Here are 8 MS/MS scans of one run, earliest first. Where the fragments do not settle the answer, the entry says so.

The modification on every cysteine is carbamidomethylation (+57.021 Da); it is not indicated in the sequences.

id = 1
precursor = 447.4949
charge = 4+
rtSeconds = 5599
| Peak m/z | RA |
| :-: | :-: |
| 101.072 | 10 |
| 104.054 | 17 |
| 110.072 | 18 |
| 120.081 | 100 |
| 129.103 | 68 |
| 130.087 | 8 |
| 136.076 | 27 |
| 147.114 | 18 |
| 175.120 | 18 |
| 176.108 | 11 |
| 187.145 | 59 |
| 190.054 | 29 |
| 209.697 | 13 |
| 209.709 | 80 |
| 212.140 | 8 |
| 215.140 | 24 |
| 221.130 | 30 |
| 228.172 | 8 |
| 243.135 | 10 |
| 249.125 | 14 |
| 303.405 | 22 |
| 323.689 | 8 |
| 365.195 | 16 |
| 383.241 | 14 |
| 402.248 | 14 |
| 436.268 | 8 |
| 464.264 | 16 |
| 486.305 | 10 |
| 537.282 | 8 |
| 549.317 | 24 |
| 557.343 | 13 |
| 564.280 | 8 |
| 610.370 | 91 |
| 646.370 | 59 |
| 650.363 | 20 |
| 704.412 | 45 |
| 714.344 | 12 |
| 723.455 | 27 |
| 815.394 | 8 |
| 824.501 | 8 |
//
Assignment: KVQQDDTFTIGGLHVK with an M+1 precursor
Match confidence: almost certain
Elemental formula: C79H128N22O25 | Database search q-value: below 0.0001
Ions assigned: 101.072 [Q immonium] | 110.072 [H immonium] | 120.081 [F immonium] | 129.103 [y1-H2O] | 130.087 [y1-NH3] | 147.114 [y1] | 228.172 [b2] | 365.195 [internal-GGLH] | 383.241 [y3] | 610.370 [y6] | 714.344 [b6] | 723.455 [y7] | 815.394 [b7] | 824.501 [y8]

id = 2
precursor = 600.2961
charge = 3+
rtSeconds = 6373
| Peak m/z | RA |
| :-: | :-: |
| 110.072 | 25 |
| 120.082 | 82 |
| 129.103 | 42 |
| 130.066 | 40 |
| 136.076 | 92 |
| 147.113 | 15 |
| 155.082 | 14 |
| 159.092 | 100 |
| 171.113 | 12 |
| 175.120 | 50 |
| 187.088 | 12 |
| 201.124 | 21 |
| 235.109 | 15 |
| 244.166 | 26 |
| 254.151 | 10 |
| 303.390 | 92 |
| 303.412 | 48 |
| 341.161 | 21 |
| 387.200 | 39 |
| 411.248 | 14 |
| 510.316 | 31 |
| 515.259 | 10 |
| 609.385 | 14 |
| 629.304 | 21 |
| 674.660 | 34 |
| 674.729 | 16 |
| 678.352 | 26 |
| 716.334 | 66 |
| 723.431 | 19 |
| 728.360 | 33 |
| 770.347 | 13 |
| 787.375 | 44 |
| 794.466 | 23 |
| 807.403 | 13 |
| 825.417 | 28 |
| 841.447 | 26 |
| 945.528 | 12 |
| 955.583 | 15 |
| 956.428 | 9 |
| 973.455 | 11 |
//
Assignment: DKGTLYFWASNQPDR with an M+1 precursor
Match confidence: almost certain
Elemental formula: C81H116N22O25 | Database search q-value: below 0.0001
Ions assigned: 120.082 [F immonium] | 136.076 [Y immonium] | 159.092 [W immonium] | 175.120 [y1] | 387.200 [y3] | 515.259 [y4] | 629.304 [y5] | 678.352 [b6] | 716.334 [y6] | 770.347 [y7-NH3] | 787.375 [y7] | 807.403 [b7-H2O] | 825.417 [b7] | 956.428 [y8-NH3] | 973.455 [y8]

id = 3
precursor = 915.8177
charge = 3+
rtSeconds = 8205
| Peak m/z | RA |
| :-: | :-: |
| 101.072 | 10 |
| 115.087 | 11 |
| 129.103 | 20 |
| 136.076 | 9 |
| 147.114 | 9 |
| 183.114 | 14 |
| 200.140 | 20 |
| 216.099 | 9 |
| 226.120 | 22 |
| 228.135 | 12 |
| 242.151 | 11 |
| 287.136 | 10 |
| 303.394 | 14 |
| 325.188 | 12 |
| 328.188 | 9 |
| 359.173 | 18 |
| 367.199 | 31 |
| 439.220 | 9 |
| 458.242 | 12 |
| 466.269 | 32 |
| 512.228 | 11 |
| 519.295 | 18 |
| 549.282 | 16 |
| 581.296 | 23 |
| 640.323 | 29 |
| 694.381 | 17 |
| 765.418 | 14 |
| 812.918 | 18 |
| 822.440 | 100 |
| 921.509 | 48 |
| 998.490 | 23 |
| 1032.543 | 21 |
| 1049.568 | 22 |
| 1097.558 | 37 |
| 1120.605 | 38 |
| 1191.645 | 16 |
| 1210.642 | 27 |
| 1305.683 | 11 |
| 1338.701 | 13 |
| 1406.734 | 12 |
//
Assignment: KPNWNPFNVLQTNAAQVGALDVGYK with an M+1 precursor
Match confidence: almost certain
Elemental formula: C125H190N34O36 | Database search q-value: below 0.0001
Ions assigned: 101.072 [Q immonium] | 129.103 [y1-H2O] | 136.076 [Y immonium] | 147.114 [y1] | 200.140 [internal-QV-CO] | 216.099 [internal-TN] | 228.135 [internal-QV] | 242.151 [internal-LQ] | 287.136 [internal-TNA] | 328.188 [internal-LDV] | 359.173 [internal-NPF] | 367.199 [y3] | 458.242 [internal-PFNV] | 466.269 [y4] | 512.228 [internal-PNWN] | 549.282 [b9 2+] | 581.296 [y5] | 640.323 [b5] | 694.381 [y6] | 765.418 [y7] | 812.918 [b14 2+] | 822.440 [y8] | 921.509 [y9] | 998.490 [b8] | 1032.543 [y10-NH3] | 1049.568 [y10] | 1097.558 [b9] | 1120.605 [y11] | 1191.645 [y12] | 1210.642 [b10] | 1305.683 [y13] | 1338.701 [b11] | 1406.734 [y14]

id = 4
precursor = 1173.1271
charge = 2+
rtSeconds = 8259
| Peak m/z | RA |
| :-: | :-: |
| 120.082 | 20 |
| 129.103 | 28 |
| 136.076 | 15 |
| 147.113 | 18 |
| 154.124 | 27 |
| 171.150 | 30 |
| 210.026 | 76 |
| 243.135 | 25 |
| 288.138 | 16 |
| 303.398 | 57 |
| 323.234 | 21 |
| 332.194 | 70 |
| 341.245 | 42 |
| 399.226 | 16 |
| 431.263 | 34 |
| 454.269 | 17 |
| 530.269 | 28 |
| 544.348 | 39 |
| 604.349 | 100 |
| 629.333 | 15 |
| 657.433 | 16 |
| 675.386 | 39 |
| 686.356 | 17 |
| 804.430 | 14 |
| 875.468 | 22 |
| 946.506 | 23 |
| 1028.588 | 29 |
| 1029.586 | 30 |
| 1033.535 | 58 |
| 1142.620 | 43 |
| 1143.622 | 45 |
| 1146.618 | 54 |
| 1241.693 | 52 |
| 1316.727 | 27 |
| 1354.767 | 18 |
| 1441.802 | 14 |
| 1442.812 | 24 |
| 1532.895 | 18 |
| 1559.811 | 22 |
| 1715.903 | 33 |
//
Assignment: LEVGMVGVNEGIISAAEAPFGGVK with an M+1 precursor
Match confidence: almost certain
Elemental formula: C104H170N26O33S | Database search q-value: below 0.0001
Ions assigned: 120.082 [F immonium] | 129.103 [y1-H2O] | 147.113 [y1] | 243.135 [b2] | 288.138 [internal-VGM] | 399.226 [b4] | 530.269 [b5] | 604.349 [y6] | 629.333 [b6] | 675.386 [y7] | 686.356 [b7] | 804.430 [y8] | 875.468 [y9] | 946.506 [y10] | 1033.535 [y11] | 1146.618 [y12] | 1241.693 [y13-H2O] | 1316.727 [y14] | 1559.811 [y16] | 1715.903 [y18]

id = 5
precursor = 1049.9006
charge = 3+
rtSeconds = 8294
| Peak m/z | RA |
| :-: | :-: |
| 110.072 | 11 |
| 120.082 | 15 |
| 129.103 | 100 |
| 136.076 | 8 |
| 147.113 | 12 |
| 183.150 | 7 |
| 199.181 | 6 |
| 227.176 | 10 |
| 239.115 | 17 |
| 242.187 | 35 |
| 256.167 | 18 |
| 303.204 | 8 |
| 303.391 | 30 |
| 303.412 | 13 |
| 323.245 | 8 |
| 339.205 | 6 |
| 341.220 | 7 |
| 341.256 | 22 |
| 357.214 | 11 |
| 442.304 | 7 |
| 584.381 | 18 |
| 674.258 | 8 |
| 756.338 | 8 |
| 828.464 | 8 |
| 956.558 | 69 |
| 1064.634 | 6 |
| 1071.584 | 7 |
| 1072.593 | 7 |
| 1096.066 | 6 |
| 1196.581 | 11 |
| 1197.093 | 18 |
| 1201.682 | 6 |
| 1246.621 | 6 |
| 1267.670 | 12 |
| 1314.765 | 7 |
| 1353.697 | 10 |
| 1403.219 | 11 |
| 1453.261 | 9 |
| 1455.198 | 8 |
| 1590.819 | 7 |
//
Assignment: LKVTGDLGQVLFHFYNLEDPASIRDAVK with an M+2 precursor
Match confidence: highly likely
Elemental formula: C144H225N37O42 | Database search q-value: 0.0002
Ions assigned: 110.072 [H immonium] | 120.082 [F immonium] | 129.103 [y1-H2O] | 136.076 [Y immonium] | 147.113 [y1] | 242.187 [b2] | 323.245 [b3-H2O] | 341.220 [internal-QVL] | 341.256 [b3] | 442.304 [b4] | 956.558 [y9] | 1071.584 [y10] | 1072.593 [y10 isotope] | 1403.219 [y25 2+] | 1590.819 [y14]

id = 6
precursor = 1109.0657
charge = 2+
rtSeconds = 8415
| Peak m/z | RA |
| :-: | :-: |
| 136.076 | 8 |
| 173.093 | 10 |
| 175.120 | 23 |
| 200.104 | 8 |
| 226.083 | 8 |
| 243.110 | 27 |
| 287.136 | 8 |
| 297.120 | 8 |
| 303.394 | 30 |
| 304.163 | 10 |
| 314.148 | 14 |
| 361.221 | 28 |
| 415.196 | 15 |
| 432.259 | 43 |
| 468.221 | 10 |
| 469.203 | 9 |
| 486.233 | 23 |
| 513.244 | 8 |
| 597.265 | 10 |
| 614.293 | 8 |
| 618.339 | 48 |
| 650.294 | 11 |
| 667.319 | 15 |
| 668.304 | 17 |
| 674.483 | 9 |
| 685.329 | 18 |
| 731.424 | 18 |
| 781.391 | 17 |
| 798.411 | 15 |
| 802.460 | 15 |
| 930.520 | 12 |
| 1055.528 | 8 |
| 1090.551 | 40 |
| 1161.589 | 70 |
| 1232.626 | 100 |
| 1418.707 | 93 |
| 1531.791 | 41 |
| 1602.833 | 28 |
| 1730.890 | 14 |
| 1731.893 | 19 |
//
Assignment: TANQAQALWAACQALWASVR with an M+1 precursor
Match confidence: almost certain
Elemental formula: C97H150N30O28S | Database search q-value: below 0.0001
Ions assigned: 173.093 [b2] | 175.120 [y1] | 200.104 [internal-QA] | 243.110 [internal-NQ] | 287.136 [b3] | 314.148 [internal-ANQ] | 361.221 [y3] | 415.196 [b4] | 432.259 [y4] | 468.221 [b5-H2O] | 469.203 [b5-NH3] | 486.233 [b5] | 597.265 [b6-NH3] | 614.293 [b6] | 618.339 [y5] | 667.319 [b7-H2O] | 668.304 [b7-NH3] | 685.329 [b7] | 731.424 [y6] | 781.391 [b8-NH3] | 798.411 [b8] | 802.460 [y7] | 930.520 [y8] | 1055.528 [b10] | 1090.551 [y9] | 1161.589 [y10] | 1232.626 [y11] | 1418.707 [y12] | 1531.791 [y13] | 1602.833 [y14] | 1730.890 [y15] | 1731.893 [y15 isotope]

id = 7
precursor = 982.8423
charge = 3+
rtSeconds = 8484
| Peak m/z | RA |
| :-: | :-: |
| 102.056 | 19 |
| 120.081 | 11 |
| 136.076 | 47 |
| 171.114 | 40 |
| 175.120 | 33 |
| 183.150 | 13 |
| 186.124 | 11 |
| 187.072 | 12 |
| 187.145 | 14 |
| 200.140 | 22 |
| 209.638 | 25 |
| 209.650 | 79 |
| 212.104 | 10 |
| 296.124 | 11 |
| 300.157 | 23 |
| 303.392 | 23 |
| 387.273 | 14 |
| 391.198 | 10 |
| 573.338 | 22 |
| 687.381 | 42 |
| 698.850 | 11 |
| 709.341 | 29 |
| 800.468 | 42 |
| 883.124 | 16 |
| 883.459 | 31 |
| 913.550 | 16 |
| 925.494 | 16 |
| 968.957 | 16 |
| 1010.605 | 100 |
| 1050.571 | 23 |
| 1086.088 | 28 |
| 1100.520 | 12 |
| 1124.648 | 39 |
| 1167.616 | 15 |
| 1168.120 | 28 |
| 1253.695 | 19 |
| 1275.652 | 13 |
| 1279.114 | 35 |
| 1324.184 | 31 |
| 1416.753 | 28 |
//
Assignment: unknown

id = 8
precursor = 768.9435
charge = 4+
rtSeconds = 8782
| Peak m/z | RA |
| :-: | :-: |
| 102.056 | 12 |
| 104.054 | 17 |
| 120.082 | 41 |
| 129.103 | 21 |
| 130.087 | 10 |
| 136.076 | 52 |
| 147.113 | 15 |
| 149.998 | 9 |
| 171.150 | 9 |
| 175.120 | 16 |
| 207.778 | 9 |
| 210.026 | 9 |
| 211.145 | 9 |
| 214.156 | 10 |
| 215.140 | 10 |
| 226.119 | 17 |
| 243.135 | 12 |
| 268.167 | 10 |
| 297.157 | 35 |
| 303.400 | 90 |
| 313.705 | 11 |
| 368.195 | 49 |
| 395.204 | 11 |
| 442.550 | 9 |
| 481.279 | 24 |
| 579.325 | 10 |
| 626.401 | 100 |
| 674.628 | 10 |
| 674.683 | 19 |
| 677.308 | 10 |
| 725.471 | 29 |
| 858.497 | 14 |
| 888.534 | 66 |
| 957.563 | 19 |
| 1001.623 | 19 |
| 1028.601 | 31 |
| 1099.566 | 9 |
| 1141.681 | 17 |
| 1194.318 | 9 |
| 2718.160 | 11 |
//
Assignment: VKRFPEVELCTVLGALEQLYVPIQLR with an M+2 precursor
Match confidence: about even
Ions assigned: 102.056 [E immonium] | 120.082 [F immonium] | 136.076 [Y immonium] | 175.120 [y1] | 211.145 [b2-NH3] | 313.705 [y5 2+] | 626.401 [y5] | 725.471 [y6] | 888.534 [y7] | 1001.623 [y8]

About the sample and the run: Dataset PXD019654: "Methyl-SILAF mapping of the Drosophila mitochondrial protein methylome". Derived from Drosophila melanogaster. For digestion, trypsin was used. MS2 fragmentation method: HCD.